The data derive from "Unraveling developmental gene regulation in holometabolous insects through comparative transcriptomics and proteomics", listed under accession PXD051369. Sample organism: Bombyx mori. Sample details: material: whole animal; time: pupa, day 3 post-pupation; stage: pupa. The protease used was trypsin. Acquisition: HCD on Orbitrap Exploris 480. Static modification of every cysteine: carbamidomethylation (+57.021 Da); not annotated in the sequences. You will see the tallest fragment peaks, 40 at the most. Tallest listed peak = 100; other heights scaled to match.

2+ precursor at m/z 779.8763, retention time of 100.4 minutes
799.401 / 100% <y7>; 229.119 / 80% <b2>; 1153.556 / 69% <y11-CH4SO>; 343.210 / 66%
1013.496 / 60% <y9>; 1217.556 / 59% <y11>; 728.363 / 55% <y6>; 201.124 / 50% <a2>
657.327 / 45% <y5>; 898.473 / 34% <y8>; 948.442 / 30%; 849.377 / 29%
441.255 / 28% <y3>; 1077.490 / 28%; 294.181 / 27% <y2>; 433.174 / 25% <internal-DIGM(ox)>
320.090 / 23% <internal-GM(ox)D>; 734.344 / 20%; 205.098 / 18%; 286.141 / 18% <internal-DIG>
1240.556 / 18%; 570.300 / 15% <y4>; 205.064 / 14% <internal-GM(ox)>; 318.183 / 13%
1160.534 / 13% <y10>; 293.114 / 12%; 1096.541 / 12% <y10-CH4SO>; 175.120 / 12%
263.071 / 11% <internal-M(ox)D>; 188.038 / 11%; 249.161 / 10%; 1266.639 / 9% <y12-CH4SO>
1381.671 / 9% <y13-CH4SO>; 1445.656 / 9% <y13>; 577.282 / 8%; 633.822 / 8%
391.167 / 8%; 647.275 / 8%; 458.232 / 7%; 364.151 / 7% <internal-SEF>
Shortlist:
#1 IDIGM(ox)DVAASEFFK - near certain, 99%
Molecular formula: C70H107N15O23S; Residues the ladder does not order: F13-K14
Likely co-fragmented peptide: FGLYEVDFEDPAR, 2+, precursor 779.37. Ions: 175.120 = y1; 205.098 = b2; 318.183 = b3; 343.210 = y3; 734.344 = y6; 849.377 = y7; 948.442 = y8; 1077.490 = y9; 1240.556 = y10